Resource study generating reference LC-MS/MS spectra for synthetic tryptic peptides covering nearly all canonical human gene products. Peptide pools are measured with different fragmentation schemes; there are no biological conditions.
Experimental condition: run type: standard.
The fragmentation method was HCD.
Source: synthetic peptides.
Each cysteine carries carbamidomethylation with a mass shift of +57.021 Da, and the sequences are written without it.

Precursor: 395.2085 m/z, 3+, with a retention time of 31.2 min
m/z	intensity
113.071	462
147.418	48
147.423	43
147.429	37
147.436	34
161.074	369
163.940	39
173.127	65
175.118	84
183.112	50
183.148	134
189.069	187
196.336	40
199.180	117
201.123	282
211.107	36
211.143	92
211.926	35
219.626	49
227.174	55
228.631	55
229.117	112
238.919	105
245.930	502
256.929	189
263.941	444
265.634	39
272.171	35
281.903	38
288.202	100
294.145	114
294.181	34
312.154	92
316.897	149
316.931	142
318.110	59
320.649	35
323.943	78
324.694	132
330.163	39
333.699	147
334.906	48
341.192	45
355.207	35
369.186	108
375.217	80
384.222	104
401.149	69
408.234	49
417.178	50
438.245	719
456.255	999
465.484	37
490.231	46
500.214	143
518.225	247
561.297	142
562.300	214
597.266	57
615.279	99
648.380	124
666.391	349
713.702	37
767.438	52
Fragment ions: 175.118 y1 +R; 272.171 y2 +P; 456.255 y4 +PS; 228.631 y4²⁺; 666.391 y6 +PL; 333.699 y6²⁺; 767.438 y7 +T; 384.222 y7²⁺; 189.069 b2 +GM; 318.110 b3 +E; 417.178 b4 +V; 518.225 b5 +T; 615.279 b6 +P; 341.192 y3-H2O; 438.245 y4-H2O; 219.626 y4-H2O²⁺; 648.380 y6-H2O; 324.694 y6-H2O²⁺; 375.217 y7-H2O²⁺; 500.214 b5-H2O; 597.266 b6-H2O; 161.074 a2; 490.231 a5; 173.127 int VT-CO; 183.112 int VT-H2O; 183.148 int PL-CO; 201.123 int VT; 211.107 int EV-H2O; 211.143 int PL; 229.117 int EV; 312.154 int EVT-H2O; 330.163 int EVT
Assignment: GMEVTPLPSPR
Chance of being right: 0.99
Competing matches: none in contention
Molecular formula: C51H86N14O16S; Error: -2.5 ppm; Observed mass: 1182.604 Da; Order not shown by the fragments: G1-M2, P8-S9